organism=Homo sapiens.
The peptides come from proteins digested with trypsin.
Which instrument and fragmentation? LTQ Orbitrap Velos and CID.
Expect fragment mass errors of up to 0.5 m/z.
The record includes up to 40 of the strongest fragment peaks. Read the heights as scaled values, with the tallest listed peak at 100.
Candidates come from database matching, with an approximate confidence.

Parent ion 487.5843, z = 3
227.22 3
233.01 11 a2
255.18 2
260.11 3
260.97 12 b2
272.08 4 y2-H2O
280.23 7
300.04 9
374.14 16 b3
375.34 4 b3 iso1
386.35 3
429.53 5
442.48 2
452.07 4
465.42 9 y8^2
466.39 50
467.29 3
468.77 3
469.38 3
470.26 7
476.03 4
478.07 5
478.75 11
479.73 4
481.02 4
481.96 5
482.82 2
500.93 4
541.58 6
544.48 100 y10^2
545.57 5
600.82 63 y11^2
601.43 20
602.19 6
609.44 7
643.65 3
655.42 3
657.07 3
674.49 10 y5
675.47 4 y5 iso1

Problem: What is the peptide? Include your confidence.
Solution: M(ox)LISAASPDIRDR
Est. probability: 0.99

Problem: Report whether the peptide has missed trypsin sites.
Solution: 1 missed, following R11.

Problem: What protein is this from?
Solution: Transcription factor E2F7 (E2F7, Q96AV8), residues 89 to 101.

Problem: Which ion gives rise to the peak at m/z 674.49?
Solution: At m/z 674.49 the ion is y5, which denotes the last 5 residues (DIRDR), charge 1+.